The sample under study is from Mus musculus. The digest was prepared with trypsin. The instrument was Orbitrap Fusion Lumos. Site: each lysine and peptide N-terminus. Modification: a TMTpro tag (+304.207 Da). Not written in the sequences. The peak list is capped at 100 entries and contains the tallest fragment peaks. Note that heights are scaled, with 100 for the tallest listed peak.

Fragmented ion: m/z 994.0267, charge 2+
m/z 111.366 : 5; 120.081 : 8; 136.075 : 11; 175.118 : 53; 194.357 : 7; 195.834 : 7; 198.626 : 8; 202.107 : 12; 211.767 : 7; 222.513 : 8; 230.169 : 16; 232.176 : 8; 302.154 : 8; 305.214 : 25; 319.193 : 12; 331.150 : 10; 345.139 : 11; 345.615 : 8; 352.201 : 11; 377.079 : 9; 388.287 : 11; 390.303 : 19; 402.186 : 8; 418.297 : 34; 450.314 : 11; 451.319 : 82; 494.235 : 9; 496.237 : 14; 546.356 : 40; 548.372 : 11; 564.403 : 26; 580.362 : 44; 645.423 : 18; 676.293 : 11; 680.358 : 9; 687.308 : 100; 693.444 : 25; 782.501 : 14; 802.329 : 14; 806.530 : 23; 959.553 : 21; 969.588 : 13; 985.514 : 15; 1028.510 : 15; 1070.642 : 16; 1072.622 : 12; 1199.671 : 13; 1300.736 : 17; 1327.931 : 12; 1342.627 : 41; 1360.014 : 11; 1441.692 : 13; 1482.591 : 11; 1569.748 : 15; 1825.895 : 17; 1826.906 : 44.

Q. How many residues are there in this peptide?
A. The peptide is 14 residues long.

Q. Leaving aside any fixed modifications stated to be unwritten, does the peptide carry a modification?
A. No, none to report.

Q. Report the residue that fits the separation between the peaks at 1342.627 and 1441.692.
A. The residue mass of valine (V) is 99.068, which matches the gap of 99.065.

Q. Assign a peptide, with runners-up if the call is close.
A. LQVGQELIDYFSDR (firm)

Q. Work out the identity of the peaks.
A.
175.12 y1
687.31 y5
802.33 y6
1028.51 y8
1342.63 y11
1441.69 y12
1569.75 y13
418.30 b1
546.36 b2
645.42 b3
959.55 b6
1072.62 b7
1300.74 b9
390.30 a1
985.51 prec-NH3++
120.08 imm F
136.08 imm Y
305.21 whole tag

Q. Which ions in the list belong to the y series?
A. y1, y5, y6, y8, y11, y12 and y13.

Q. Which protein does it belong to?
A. CLIP-associating protein 1 (Clasp1, Q80TV8), residues 21 to 34.

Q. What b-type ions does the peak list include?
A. b1, b2, b3, b6, b7 and b9.

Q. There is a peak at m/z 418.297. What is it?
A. The signal at m/z 418.297 is annotated b1: the first residue (L), charge 1+.